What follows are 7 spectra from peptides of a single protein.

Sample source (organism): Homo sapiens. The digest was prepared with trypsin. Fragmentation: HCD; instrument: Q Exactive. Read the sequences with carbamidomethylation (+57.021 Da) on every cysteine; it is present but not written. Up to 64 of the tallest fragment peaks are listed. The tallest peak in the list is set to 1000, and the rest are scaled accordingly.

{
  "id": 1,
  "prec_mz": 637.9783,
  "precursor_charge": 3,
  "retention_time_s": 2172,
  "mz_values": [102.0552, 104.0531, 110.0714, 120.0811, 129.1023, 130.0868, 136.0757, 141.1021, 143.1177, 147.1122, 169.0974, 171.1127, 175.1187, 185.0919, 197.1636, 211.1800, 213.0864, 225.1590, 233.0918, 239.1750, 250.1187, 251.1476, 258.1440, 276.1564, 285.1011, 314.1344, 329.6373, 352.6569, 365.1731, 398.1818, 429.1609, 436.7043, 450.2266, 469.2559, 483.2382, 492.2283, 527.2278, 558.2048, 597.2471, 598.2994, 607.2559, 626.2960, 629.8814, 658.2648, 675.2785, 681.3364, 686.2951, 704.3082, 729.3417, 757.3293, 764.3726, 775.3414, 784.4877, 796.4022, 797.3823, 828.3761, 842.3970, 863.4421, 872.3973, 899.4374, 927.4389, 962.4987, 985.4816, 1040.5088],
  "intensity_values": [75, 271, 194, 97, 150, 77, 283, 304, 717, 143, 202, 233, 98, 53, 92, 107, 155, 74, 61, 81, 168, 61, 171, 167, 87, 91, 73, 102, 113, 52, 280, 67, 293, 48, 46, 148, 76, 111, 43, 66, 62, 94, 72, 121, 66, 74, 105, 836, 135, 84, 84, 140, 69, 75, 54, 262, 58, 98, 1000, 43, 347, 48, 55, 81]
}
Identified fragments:
y(1)	147.1122
y(2)	276.1564
y(4)	492.2283
y(5)	607.2559
y(6)	704.3082
y(6) 2+	352.6569
y(7)	775.3414
y(8)	872.3973
y(8) 2+	436.7043
y(9)	985.4816
b(2)	171.1127
b(6)	681.3364
b(7)	828.3761
b(8)	927.4389
y(1)-H2O	129.1023
y(1)-NH3	130.0868
y(2)-H2O	258.1440
y(6)-H2O	686.2951
y(7)-H2O	757.3293
y(14)-NH3 2+	797.3823
b(7)-CH4SO	764.3726
b(8)-CH4SO	863.4421
a(2)	143.1177
internal PA-CO	141.1021
internal PA	169.0974
internal PD-CO	185.0919
internal PD	213.0864
internal LH	251.1476
internal HM(ox)	285.1011
internal PDT	314.1344
internal LHM(ox)	398.1818
internal PDTD	429.1609
internal ELHM(ox)	527.2278
internal PDTDE	558.2048
internal PAPDTD	597.2471
immonium E	102.0552
immonium M	104.0531
immonium H	110.0714
Proposed peptide: GLMELHM(ox)VLPAPDTDEK
Assignment confidence: probable
Also possible: GLM(ox)ELHMVLPAPDTDEK (outside chance)
Same sequence; the site is what is uncertain.

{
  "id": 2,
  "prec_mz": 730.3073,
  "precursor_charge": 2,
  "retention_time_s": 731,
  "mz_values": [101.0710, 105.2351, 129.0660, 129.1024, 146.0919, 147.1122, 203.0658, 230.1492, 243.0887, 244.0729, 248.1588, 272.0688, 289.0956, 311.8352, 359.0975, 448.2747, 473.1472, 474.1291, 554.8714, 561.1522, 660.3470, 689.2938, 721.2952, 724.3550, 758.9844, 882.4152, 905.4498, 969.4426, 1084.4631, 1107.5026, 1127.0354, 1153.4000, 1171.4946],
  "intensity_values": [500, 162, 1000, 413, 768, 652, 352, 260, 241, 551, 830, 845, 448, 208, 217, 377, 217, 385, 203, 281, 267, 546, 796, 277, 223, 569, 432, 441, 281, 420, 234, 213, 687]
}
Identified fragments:
y(1)	147.1122
y(2)	248.1588
y(4)	448.2747
y(6)	724.3550
y(8)	882.4152
y(9)	969.4426
y(10)	1084.4631
y(11)	1171.4946
b(2)	289.0956
y(1)-H2O	129.1024
y(2)-H2O	230.1492
y(6)-CH4SO	660.3470
y(9)-CH4SO	905.4498
y(11)-CH4SO	1107.5026
b(2)-NH3	272.0688
b(3)-NH3	359.0975
b(4)-H2O	473.1472
b(4)-NH3	474.1291
b(5)-NH3	561.1522
a(1)	101.0710
p-H2O 2+	721.2952
internal SD	203.0658
Proposed peptide: QCSDSSAM(ox)ESLTK
Assignment confidence: secure
Also possible: nothing close

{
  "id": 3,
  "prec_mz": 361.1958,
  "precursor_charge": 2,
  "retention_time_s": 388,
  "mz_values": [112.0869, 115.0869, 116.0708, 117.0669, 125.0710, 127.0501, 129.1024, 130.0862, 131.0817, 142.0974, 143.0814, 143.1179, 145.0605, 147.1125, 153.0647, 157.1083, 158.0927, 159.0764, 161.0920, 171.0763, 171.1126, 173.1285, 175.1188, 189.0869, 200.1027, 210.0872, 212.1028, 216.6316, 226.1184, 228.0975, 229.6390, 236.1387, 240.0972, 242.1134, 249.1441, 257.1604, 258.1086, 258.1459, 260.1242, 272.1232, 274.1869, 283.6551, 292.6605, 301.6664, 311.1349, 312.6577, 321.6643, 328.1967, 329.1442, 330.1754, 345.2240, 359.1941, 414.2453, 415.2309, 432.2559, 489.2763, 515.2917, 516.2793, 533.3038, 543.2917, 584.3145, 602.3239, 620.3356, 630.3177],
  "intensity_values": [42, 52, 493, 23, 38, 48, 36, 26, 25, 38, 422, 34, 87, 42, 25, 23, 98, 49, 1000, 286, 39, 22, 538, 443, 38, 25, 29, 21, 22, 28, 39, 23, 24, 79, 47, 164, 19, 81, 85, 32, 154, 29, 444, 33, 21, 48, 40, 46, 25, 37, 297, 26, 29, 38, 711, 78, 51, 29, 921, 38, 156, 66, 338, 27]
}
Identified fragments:
y(1)	175.1188
y(2)	274.1869
y(3)	345.2240
y(4)	432.2559
y(4) 2+	216.6316
y(5)	533.3038
y(6)	620.3356
b(2)	189.0869
y(1)-H2O	157.1083
y(1)-NH3	158.0927
y(2)-NH3	257.1604
y(3)-NH3	328.1967
y(4)-H2O	414.2453
y(4)-NH3	415.2309
y(5)-H2O	515.2917
y(5)-NH3	516.2793
y(6)-H2O	602.3239
y(6)-H2O 2+	301.6664
b(2)-H2O	171.0763
b(3)-H2O	272.1232
a(2)	161.0920
internal SA-CO	131.0817
internal AV-CO	143.1179
internal SA	159.0764
internal AV	171.1126
internal TSA-H2O	242.1134
internal SAV	258.1459
internal TSA	260.1242
internal TSAV	359.1941
immonium R-NH3	112.0869
Proposed peptide: TSTSAVR
Assignment confidence: secure
Also possible: nothing close

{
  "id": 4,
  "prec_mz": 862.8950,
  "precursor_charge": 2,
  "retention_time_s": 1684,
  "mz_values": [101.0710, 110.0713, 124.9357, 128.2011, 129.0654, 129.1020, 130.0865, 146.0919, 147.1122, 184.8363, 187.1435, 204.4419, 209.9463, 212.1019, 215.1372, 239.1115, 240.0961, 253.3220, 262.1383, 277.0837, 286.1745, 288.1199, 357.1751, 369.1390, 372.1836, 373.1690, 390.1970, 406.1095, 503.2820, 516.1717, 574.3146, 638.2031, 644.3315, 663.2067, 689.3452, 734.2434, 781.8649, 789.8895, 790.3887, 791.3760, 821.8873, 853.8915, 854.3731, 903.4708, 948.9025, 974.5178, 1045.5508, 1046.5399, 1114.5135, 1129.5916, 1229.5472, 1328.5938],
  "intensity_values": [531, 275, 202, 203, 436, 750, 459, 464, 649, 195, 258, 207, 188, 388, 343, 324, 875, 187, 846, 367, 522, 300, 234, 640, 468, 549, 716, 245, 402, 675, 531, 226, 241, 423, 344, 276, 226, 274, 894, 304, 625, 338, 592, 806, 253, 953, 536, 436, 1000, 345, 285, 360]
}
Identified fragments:
y(1)	147.1122
y(2)	262.1383
y(3)	390.1970
y(4)	503.2820
y(5)	574.3146
y(6)	689.3452
y(7)	790.3887
y(8)	903.4708
y(9)	974.5178
y(10)	1045.5508
y(1)-H2O	129.1020
y(1)-NH3	130.0865
y(3)-H2O	372.1836
y(3)-NH3	373.1690
b(2)-H2O	239.1115
b(2)-NH3	240.0961
b(3)-NH3	369.1390
b(4)-NH3	516.1717
b(5)-NH3	663.2067
b(6)-NH3	734.2434
a(1)	101.0710
p-H2O 2+	853.8915
p-NH3 2+	854.3731
internal LT-CO	187.1435
internal LT	215.1372
internal EM(ox)	277.0837
internal ALT	286.1745
internal TDA	288.1199
internal IQD	357.1751
Proposed peptide: QQEM(ox)M(ox)AALTDAIQDK
Assignment confidence: secure
Also possible: nothing close

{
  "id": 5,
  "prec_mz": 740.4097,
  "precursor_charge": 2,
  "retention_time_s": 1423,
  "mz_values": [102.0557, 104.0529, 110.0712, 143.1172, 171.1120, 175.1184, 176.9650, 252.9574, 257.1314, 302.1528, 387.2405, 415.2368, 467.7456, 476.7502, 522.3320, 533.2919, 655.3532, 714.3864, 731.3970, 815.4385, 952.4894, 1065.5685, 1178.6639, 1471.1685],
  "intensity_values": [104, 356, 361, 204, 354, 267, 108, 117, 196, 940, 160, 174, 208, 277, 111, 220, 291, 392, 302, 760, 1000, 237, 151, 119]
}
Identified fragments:
y(1)	175.1184
y(6)	714.3864
y(7)	815.4385
y(8)	952.4894
y(8) 2+	476.7502
y(9)	1065.5685
y(9) 2+	533.2919
y(10)	1178.6639
y(11) 2+	655.3532
b(2)	171.1120
b(3)	302.1528
b(4)	415.2368
y(8)-H2O 2+	467.7456
a(2)	143.1172
a(4)	387.2405
p-H2O 2+	731.3970
immonium M	104.0529
immonium H	110.0712
Proposed peptide: AVMLLHTHTITSR
Assignment confidence: secure
Also possible: nothing close

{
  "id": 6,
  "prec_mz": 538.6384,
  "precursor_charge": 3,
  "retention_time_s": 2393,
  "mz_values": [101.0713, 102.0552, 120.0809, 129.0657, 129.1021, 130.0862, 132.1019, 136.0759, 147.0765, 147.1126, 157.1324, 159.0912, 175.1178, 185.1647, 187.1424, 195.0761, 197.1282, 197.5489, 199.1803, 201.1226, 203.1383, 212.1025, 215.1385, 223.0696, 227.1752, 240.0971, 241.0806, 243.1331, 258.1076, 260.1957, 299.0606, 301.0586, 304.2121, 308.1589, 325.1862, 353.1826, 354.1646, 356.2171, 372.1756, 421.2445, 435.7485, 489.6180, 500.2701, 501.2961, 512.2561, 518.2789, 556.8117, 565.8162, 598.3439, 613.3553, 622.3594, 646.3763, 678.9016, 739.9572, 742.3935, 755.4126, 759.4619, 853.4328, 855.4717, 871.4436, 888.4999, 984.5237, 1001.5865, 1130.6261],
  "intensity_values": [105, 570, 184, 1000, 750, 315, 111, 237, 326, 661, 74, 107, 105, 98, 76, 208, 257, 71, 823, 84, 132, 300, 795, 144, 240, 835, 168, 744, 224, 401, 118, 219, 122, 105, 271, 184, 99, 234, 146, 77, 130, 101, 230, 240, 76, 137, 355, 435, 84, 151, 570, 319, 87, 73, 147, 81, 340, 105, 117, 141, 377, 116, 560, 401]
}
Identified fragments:
y(1)	147.1126
y(2)	260.1957
y(4)	518.2789
y(5)	646.3763
y(6)	759.4619
y(7)	888.4999
y(8)	1001.5865
y(8) 2+	501.2961
y(9)	1130.6261
y(9) 2+	565.8162
y(10) 2+	622.3594
y(11) 2+	678.9016
b(2)	258.1076
y(1)-H2O	129.1021
y(1)-NH3	130.0862
y(4)-H2O	500.2701
y(7)-H2O 2+	435.7485
y(9)-H2O 2+	556.8117
y(10)-H2O 2+	613.3553
b(2)-H2O	240.0971
b(2)-NH3	241.0806
b(3)-H2O	353.1826
b(3)-NH3	354.1646
a(1)	102.0552
internal II-CO	199.1803
internal IE-CO	215.1385
internal II	227.1752
internal IE	243.1331
internal IIE	356.2171
internal ELE	372.1756
immonium Q	101.0713
Proposed peptide: EQIIELELKEEIK
Assignment confidence: secure
Also possible: nothing close

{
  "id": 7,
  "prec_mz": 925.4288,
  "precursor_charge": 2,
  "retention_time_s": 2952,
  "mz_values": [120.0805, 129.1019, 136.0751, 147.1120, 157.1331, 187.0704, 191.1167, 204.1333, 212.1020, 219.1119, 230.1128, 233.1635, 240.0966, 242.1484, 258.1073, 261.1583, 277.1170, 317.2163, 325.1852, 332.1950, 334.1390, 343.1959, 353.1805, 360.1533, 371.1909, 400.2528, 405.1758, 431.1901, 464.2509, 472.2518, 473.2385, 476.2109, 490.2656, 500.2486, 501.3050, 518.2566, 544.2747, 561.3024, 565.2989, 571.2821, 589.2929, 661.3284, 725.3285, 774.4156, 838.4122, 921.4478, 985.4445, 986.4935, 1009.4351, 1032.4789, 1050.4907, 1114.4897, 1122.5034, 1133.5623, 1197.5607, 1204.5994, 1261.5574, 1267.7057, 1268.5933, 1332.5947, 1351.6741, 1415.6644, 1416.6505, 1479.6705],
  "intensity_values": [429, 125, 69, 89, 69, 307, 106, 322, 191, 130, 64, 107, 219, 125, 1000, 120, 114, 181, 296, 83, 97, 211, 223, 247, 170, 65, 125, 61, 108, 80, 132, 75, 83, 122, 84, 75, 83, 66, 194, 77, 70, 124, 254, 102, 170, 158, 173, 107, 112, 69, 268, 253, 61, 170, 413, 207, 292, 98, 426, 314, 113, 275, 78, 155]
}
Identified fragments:
y(1)	147.1120
y(2)	204.1333
y(3)	317.2163
y(4)	464.2509
y(5)	565.2989
y(6)	725.3285
y(7)	838.4122
y(8)	985.4445
y(9)	1114.4897
y(10)	1261.5574
y(11)	1332.5947
y(12)	1479.6705
b(2)	187.0704
b(3)	258.1073
b(4)	371.1909
b(5)	518.2566
b(6)	589.2929
y(1)-H2O	129.1019
y(4)-CH4SO	400.2528
y(6)-CH4SO	661.3284
y(7)-CH4SO	774.4156
y(8)-CH4SO	921.4478
y(9)-CH4SO	1050.4907
y(10)-CH4SO	1197.5607
y(11)-CH4SO	1268.5933
y(12)-CH4SO	1415.6644
b(3)-H2O	240.0966
b(4)-H2O	353.1805
b(5)-H2O	500.2486
b(6)-H2O	571.2821
a(3)	230.1128
a(4)	343.1959
a(5)	490.2656
a(6)	561.3024
internal FA-CO	191.1167
internal FA	219.1119
internal LF-CO	233.1635
internal GAL	242.1484
internal LF	261.1583
internal FE	277.1170
internal ALF	332.1950
immonium F	120.0805
Proposed peptide: EGALFAFEM(ox)LCTM(ox)LGK
Assignment confidence: secure
Also possible: nothing close

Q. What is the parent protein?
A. Stalled ribosome sensor GCN1 (GCN1, Q92616).